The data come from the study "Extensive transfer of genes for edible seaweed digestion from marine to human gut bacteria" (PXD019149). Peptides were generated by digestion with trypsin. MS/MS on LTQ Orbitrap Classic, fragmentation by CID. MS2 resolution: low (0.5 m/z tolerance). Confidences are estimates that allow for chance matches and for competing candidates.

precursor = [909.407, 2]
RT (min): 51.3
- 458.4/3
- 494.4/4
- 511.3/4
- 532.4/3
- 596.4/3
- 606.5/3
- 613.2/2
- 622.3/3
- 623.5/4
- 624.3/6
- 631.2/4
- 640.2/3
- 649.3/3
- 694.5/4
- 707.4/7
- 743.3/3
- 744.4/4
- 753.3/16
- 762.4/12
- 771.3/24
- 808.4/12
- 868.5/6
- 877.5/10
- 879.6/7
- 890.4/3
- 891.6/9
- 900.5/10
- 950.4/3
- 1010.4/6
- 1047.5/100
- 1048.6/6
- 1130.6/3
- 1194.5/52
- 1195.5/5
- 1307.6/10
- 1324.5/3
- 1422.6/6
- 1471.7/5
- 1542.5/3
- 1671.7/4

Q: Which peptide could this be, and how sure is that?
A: YMTDIM(ox)PAANAEFAEK
Estimated probability: 99%
Not ruled out: none close

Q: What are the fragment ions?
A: {"494.4": "y4", "511.3": "b4", "596.4": "a5", "624.3": "b5", "694.5": "y6", "743.3": "a6", "753.3": "b6-H2O", "762.4": "y14²⁺", "771.3": "b6", "808.4": "y7", "868.5": "b7", "879.6": "y8", "900.5": "precursor-H2O²⁺", "950.4": "y9", "1010.4": "b9", "1047.5": "y10", "1048.6": "y10 iso1", "1194.5": "y11", "1195.5": "b11", "1307.6": "y12 or b12-NH3", "1324.5": "b12", "1422.6": "y13", "1471.7": "b13", "1671.7": "b15"}

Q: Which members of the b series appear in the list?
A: b4, b5, b6, b7, b9, b11, b12, b13 and b15.

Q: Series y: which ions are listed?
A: y4, y6, y7, y8, y9, y10, y11, y13 and y14.

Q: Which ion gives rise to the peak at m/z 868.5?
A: What appears at m/z 868.5 is b7, namely the first 7 residues (YMTDIMP), charge 1+.